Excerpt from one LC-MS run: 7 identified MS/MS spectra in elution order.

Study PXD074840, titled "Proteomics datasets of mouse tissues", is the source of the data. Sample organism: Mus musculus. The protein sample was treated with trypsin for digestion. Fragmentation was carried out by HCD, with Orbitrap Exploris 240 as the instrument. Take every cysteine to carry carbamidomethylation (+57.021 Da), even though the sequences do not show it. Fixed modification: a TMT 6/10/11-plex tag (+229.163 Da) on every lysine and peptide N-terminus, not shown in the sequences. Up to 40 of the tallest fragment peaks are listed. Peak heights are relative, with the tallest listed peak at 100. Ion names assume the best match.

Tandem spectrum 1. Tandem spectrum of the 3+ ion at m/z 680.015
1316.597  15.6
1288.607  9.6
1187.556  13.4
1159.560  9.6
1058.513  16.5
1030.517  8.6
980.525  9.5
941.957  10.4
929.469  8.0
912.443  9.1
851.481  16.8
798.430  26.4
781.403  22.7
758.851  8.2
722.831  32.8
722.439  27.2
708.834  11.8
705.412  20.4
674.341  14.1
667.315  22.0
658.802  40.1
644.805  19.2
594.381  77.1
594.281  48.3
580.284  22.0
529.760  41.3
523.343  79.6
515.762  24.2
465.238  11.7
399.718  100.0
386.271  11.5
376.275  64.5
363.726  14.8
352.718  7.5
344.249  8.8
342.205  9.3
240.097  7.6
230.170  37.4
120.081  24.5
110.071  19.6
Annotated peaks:
120.081	immonium F
230.170	whole tag
342.205	b(4)++
376.275	y(1)
386.271	b(1)
399.718	b(5)++
465.238	b(6)++
523.343	y(2)
529.760	b(7)++
594.281	b(8)++
594.381	y(3)
658.802	b(9)++
674.341	prec-NH3+++
705.412	y(4)-NH3
722.439	y(4)
722.831	b(10)++
781.403	b(5)-NH3
798.430	b(5)
851.481	y(5)
912.443	b(6)-NH3
929.469	b(6)
980.525	y(6)
1030.517	a(7)
1058.513	b(7)
1159.560	a(8)
1187.556	b(8)
1288.607	a(9)
1316.597	b(9)
Top candidate: RPAEDMEEEQAFK 99%
Molecular formula: C82[13C]8H142N20[15N]2O29S
Calculated mass: 2037.0243 Da
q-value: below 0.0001
Protein's organism: Mus musculus
Neutral mass: 2037.023 Da

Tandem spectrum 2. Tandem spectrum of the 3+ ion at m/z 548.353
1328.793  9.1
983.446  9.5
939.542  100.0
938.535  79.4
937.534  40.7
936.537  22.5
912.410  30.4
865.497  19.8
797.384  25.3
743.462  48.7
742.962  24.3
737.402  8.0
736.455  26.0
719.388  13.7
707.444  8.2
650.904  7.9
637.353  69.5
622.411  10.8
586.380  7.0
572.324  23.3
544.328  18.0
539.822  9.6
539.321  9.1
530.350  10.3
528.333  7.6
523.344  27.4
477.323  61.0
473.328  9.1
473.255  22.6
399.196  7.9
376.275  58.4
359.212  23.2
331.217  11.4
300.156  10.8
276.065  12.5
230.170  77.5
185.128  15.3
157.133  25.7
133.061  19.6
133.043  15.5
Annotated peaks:
230.170	whole tag
376.275	y(1)
473.328	y(2)
530.350	y(3)
586.380	y(7)++
650.904	y(8)++
Top candidate: IEGNLKGPK 90%
Molecular formula: C66[13C]12H134N15[15N]3O19
Calculated mass: 1642.0386 Da
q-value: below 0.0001
Protein's organism: Mus musculus
Neutral mass: 1642.037 Da

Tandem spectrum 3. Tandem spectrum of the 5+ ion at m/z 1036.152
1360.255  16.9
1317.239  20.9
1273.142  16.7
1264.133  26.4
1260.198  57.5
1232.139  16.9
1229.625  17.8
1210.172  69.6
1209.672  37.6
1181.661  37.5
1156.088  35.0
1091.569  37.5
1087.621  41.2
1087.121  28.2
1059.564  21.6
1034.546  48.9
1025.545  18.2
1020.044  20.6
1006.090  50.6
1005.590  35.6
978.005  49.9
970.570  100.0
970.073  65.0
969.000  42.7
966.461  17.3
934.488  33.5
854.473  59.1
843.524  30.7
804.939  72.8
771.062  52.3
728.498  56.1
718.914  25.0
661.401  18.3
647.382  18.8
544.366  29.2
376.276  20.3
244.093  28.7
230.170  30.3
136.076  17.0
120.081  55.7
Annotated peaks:
120.081	immonium F
136.076	immonium Y
230.170	whole tag
244.093	internal NE
661.401	b(7)++
718.914	b(8)++
728.498	y(4)
804.939	b(10)++
843.524	y(5)
854.473	b(11)++
934.488	b(12)++
969.000	b(13)-H2O++
970.073	y(13)++
970.570	y(13)++ iso1
978.005	b(13)++
1005.590	y(14)++
1006.090	y(14)++ iso1
1025.545	b(14)-H2O++
1034.546	b(14)++
1087.121	y(15)++
1087.621	y(15)++ iso1
1091.569	b(15)++
1156.088	b(16)++
1209.672	y(18)++
1210.172	y(18)++ iso1
1229.625	b(17)++
1260.198	y(19)++
1264.133	b(18)-H2O++
1273.142	b(18)++
1360.255	y(21)++
Top candidate: M(ox)FIIDKVDGDVCSLNEFSITGSTYAPEGEVLKNDKPVR 90%
Molecular formula: C218[13C]16H375N51[15N]4O71S2
Calculated mass: 5175.7284 Da
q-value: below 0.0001
Protein's organism: Mus musculus
Neutral mass: 5175.724 Da

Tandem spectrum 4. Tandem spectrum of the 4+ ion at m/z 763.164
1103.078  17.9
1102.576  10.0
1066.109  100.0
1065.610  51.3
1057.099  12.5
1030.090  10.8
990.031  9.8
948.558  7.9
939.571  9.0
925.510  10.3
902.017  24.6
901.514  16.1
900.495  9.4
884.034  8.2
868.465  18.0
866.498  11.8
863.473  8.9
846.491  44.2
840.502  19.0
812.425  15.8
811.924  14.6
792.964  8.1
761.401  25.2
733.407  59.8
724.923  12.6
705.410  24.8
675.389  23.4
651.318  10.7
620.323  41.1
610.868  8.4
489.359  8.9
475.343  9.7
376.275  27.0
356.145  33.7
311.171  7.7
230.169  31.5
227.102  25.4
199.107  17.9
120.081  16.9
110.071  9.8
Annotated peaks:
110.071	immonium H
120.081	immonium F
230.169	whole tag
356.145	internal PEE
620.323	b(4)
705.410	a(5)
733.407	b(5)
761.401	y(12)++
811.924	y(13)++
812.425	y(13)++ iso1
846.491	b(6)
868.465	y(14)++
1102.576	y(18)++
1103.078	y(18)++ iso1
Top candidate: FGEGLLPEEILTPTLYHGYYVRPR 90%
Molecular formula: C141[13C]4H218N33[15N]O38
Calculated mass: 3048.6276 Da
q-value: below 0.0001
Protein's organism: Mus musculus
Neutral mass: 3048.627 Da

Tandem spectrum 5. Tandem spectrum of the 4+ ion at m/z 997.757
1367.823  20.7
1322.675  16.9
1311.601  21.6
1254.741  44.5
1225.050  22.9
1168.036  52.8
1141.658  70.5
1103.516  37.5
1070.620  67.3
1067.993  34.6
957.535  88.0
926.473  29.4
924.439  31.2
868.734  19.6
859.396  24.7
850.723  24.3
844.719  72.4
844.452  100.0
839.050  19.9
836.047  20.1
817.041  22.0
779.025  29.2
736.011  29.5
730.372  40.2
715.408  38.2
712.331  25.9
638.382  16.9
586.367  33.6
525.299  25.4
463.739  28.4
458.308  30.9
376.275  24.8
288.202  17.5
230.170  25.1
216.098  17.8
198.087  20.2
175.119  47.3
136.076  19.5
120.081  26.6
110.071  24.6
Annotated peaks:
110.071	immonium H
175.119	y(1)
198.087	internal NT-H2O
216.098	internal NT
230.170	whole tag
288.202	y(2)
458.308	y(4)
463.739	b(6)++
525.299	b(3)
586.367	y(5)
638.382	b(4)
712.331	b(17)+++
715.408	y(6)
730.372	b(11)++
736.011	b(18)+++
779.025	b(19)+++
817.041	b(20)+++
844.452	y(7)
850.723	b(21)+++
924.439	b(14)++
926.473	b(6)
957.535	y(8)
1067.993	b(17)++
1070.620	y(9)
1103.516	b(18)++
1141.658	y(10)
1168.036	b(19)++
1225.050	b(20)++
1254.741	y(11)
1322.675	b(10)
1367.823	y(12)
Top candidate: SAHLCQPEGIHICDGTEAENTAILALLEEQGLIR 99%
Molecular formula: C167[13C]4H280N47[15N]O57S2
Calculated mass: 3987.0033 Da
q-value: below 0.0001
Protein's organism: Mus musculus
Neutral mass: 3986.999 Da

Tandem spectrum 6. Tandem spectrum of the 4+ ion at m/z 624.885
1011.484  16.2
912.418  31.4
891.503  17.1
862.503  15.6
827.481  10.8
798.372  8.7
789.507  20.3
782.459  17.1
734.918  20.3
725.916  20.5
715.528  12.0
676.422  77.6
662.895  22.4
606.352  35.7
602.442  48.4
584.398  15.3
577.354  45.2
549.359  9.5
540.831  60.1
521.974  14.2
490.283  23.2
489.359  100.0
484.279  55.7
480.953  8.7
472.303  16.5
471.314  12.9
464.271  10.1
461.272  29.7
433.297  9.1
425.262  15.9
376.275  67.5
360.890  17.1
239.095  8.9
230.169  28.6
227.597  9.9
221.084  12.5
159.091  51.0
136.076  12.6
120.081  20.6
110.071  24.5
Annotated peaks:
110.071	immonium H
230.169	whole tag
360.890	b(6)+++
376.275	y(1)
461.272	b(9)+++
472.303	b(5)++
489.359	y(2)
490.283	b(10)+++
540.831	b(6)++
549.359	y(8)-H2O++
602.442	y(3)
606.352	b(7)++
662.895	b(8)++
715.528	y(4)
725.916	b(10)-H2O++
734.918	b(10)++
782.459	b(11)-H2O++
891.503	b(13)++
Top candidate: KDGALHMIGSLAEILLK 99%
Molecular formula: C105[13C]12H201N24[15N]3O29S
Calculated mass: 2495.5118 Da
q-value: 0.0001
Protein's organism: Mus musculus
Neutral mass: 2495.511 Da
Looks chimeric with: SFLVWVNEEDHLR [z=3] - y(3) 425.262, b(2) 464.271, b(3) 577.354, b(4) 676.422, y(6) 798.372, b(5) 862.503, y(7) 912.418, y(8) 1011.484

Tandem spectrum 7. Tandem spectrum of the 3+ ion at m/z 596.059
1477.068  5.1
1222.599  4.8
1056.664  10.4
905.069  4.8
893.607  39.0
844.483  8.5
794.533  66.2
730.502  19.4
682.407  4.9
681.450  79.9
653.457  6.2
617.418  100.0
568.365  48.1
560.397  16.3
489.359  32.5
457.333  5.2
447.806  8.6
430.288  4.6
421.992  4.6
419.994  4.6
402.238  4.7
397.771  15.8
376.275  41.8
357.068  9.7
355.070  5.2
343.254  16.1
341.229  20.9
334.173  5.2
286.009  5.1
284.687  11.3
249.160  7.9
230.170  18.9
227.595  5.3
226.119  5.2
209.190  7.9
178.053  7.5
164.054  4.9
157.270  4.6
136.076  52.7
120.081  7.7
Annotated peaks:
136.076	immonium Y
226.119	internal PQ
230.170	whole tag
334.173	internal YLG
343.254	b(1)
376.275	y(1)
489.359	y(2)
560.397	y(3)
568.365	b(3)
617.418	y(4)
653.457	a(4)
681.450	b(4)
730.502	y(5)
794.533	b(5)
893.607	b(6)
1056.664	b(7)
Top candidate: LPQILVYLGALK 99%
Molecular formula: C81[13C]8H150N16[15N]2O19
Calculated mass: 1785.1534 Da
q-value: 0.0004
Protein's organism: Mus musculus
Neutral mass: 1785.155 Da